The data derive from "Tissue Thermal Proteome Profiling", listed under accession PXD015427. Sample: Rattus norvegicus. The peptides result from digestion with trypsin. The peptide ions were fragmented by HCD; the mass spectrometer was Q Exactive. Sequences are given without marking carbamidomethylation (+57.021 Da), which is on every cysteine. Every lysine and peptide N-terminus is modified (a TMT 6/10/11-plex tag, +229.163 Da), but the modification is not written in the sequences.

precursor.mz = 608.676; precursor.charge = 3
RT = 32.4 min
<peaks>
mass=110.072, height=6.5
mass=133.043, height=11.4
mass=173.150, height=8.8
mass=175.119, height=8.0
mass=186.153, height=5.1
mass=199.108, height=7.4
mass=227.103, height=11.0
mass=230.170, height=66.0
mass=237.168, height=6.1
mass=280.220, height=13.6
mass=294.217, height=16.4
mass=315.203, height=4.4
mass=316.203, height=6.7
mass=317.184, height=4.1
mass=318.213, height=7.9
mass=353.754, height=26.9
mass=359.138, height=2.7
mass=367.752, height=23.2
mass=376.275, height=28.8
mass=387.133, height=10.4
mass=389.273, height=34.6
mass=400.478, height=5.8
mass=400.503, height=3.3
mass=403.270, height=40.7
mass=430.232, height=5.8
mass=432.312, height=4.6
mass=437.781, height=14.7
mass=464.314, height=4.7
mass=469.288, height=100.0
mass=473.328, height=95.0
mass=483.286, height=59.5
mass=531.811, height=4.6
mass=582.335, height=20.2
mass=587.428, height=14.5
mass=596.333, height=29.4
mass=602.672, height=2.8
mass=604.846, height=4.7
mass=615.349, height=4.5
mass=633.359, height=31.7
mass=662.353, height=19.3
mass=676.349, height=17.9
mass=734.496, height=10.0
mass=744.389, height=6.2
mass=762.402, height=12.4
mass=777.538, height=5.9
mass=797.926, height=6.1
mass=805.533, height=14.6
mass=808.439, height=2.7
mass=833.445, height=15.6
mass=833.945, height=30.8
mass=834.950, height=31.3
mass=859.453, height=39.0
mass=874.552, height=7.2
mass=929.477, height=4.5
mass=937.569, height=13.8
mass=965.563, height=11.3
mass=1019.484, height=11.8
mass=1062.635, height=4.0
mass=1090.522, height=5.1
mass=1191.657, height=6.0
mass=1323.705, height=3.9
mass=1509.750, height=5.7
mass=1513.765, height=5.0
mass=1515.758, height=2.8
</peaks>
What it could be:
1. KFACPECPK (secure)
Monoisotopic mass: 1823.0042 Da
Intensity explained: 60%
Neutral mass: 1823.006 Da
Residues the ladder does not order: none
Peak identities: 133.043 [imm C(cam)], 199.108 [internal PE-CO], 227.103 [internal PE], 230.170 [cleaved tag], 237.168 [y2++], 294.217 [b1++], 317.184 [y3++], 367.752 [b2++], 376.275 [y1], 387.133 [internal CPE], 403.270 [b3++], 430.232 [y5++], 473.328 [y2], 483.286 [b4++], 531.811 [b5++], 587.428 [b1], 596.333 [b6++], 602.672 [precursor-H2O+++], 615.349 [y3-H2O], 633.359 [y3], 676.349 [b7++], 734.496 [b2], 744.389 [y4-H2O], 762.402 [y4], 777.538 [a3], 805.533 [b3], 859.453 [y5], 937.569 [a4], 965.563 [b4], 1019.484 [y6], 1090.522 [y7], 1191.657 [b6]